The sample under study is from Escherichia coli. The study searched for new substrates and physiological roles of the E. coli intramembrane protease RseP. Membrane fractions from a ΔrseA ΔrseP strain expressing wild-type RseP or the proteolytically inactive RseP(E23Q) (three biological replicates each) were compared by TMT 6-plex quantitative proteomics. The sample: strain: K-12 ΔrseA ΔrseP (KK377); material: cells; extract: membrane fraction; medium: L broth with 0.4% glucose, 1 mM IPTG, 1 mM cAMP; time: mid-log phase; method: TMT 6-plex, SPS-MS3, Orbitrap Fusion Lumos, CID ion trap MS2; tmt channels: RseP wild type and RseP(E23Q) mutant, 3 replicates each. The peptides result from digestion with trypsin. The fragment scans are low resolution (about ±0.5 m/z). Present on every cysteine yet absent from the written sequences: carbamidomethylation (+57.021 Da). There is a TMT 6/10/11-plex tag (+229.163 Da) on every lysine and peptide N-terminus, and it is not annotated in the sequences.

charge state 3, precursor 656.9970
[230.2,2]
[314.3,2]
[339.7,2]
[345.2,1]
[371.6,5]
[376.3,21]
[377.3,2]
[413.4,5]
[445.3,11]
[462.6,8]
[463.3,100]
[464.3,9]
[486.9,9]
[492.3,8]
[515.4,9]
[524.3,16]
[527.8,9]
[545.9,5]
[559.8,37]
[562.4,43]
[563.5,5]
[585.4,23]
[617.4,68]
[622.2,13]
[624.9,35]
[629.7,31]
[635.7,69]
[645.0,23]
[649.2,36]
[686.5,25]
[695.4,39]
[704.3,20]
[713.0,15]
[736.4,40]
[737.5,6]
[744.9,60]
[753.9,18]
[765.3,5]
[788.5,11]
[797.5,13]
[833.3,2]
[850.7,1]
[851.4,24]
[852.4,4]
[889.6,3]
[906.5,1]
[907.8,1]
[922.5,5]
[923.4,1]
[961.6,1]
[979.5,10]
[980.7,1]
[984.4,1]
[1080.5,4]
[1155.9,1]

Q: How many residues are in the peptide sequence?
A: The peptide is 14 residues long.

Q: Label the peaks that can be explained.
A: 371.6 = b4(2+) | 376.3 = y1 | 445.3 = b5(2+) or y2-H2O | 463.3 = y2 | 464.3 = y2 13C | 486.9 = b6-H2O(2+) | 515.4 = b7-H2O(2+) | 524.3 = b7(2+) | 559.8 = b8(2+) | 562.4 = y3 | 563.5 = y3 13C | 617.4 = b9(2+) | 649.2 = y4 | 695.4 = b11-H2O(2+) | 704.3 = b11(2+) | 736.4 = y5 | 737.5 = y5 13C | 744.9 = b12-H2O(2+) | 753.9 = b12(2+) | 788.5 = b13-H2O(2+) or y13-NH3(2+) | 797.5 = b13(2+) | 851.4 = y6 | 852.4 = y6 13C | 922.5 = y7 | 923.4 = y7 13C | 979.5 = y8 | 980.7 = y8 13C | 1080.5 = y9

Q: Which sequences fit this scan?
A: M[Oxidation]LHDM[Oxidation]TGADSSVSK
Confidence: strong

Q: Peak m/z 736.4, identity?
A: m/z 736.4 is labelled y5, which refers to the last 5 residues (SSVSK), charge 1+.

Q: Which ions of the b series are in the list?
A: b4, b7, b8, b9, b11, b12 and b13.

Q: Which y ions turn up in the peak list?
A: y1, y2, y3, y4, y5, y6, y7, y8 and y9.

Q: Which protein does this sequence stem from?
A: Uncharacterized protein YheO (yheO, P64624), residues 85 to 98.